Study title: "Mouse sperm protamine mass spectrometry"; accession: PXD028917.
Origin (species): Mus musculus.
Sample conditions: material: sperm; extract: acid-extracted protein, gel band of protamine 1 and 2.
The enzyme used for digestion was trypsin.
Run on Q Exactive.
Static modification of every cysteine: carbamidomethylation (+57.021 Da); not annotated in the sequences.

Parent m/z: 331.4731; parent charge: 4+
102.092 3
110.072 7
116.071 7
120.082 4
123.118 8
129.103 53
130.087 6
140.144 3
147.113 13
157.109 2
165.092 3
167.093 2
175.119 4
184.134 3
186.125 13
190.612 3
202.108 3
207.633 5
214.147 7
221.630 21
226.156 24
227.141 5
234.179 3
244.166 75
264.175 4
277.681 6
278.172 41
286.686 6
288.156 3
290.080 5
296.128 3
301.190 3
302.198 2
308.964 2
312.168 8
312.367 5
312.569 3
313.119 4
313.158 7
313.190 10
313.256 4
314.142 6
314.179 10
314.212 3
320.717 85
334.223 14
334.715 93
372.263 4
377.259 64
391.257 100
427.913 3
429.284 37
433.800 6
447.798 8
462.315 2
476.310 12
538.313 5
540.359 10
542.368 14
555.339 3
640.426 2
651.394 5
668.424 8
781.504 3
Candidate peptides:
* RRELILLGKPK [0.99]
PTMs: none
Monoisotopic mass: 1321.8558 Da
Explained intensity: 63%
Protein: Transcription factor A, mitochondrial (Tfam, P40630)
Location: 145-155
Species: Mus musculus
Neutral mass: 1321.863 Da
Order not fixed by the main ion series: none
Assignments:
102.092 3 n/a
110.072 7 n/a
116.071 7 n/a
120.082 4 n/a
123.118 8 n/a
129.103 53 y1-H2O+
130.087 6 y1-NH3+
140.144 3 n/a
147.113 13 y1+
157.109 2 b2++
165.092 3 n/a
167.093 2 n/a
175.119 4 n/a
184.134 3 n/a
186.125 13 int. GK
190.612 3 n/a
202.108 3 n/a
207.633 5 n/a
214.147 7 n/a
221.630 21 b3++
226.156 24 y2-H2O+
227.141 5 y2-NH3+
234.179 3 n/a
244.166 75 y2+
264.175 4 n/a
277.681 6 n/a
278.172 41 b4++
286.686 6 n/a
288.156 3 n/a
290.080 5 n/a
296.128 3 n/a
301.190 3 n/a
302.198 2 n/a
308.964 2 n/a
312.168 8 n/a
312.367 5 n/a
312.569 3 n/a
313.119 4 n/a
313.158 7 n/a
313.190 10 n/a
313.256 4 n/a
314.142 6 n/a
314.179 10 n/a
314.212 3 n/a
320.717 85 n/a
334.223 14 n/a
334.715 93 b5++
372.263 4 y3+
377.259 64 n/a
391.257 100 b6++
427.913 3 n/a
429.284 37 y4+
433.800 6 n/a
447.798 8 b7++
462.315 2 n/a
476.310 12 b8++
538.313 5 b4-NH3+
540.359 10 b9++
542.368 14 y5+
555.339 3 b4+
640.426 2 a5+
651.394 5 b5-NH3+
668.424 8 b5+
781.504 3 b6+